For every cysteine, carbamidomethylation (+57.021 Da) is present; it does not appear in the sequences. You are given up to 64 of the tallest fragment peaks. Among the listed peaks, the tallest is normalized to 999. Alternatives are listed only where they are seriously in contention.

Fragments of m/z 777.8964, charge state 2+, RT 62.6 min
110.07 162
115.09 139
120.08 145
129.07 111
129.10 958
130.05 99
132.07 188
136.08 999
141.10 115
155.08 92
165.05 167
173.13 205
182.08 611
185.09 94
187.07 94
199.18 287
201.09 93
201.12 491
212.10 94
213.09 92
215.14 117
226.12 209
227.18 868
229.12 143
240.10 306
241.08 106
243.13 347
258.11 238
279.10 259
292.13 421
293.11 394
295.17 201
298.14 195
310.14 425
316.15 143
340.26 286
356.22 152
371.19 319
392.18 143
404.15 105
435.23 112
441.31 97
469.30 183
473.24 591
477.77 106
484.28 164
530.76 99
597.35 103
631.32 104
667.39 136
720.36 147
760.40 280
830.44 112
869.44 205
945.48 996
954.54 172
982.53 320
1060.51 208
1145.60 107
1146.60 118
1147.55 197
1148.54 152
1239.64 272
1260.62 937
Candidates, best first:
#1 LSDPQTRAIYDIY	secure
PTMs: none
Formula: C70H107N17O23
Theoretical neutral mass: 1553.7726 Da
Mass error: +3.6 ppm
Intensity explained: 32%
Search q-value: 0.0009
Source protein: DnaJ homolog subfamily C member 11 (DNAJC11, Q9NVH1)
Position in protein: 69-81
Organism: Homo sapiens
Measured neutral mass: 1553.778 Da
Residues the ladder does not order: L1-S2, P4-A8
Fragment matches:
* 182.08 = y1
* 295.17 = y2
* 1239.64 = y10
* 201.12 = b2
* 316.15 = b3
* 869.44 = b8
* 435.23 = b8²⁺
* 982.53 = b9
* 1145.60 = b10
* 1260.62 = b11
* 392.18 = y3-H2O
* 298.14 = b3-H2O
* 173.13 = a2
* 954.54 = a9
* 136.08 = imm(Y)
* 1146.60 = b10 13C

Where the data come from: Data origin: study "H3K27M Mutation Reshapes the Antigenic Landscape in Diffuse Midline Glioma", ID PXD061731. The sample material stems from Homo sapiens. Experimental condition: strain: BT245; material: cells; genotype: H3K27M knockout (mutant H3F3A allele disrupted); health: diffuse midline glioma, H3K27-altered; treatment: untreated; medium: tumour stem medium; extract: HLA class I immunoprecipitation (W6/32). Keep in mind that nobody digested this sample with a protease before measuring it. How were the spectra acquired? On Orbitrap Exploris 480, using HCD.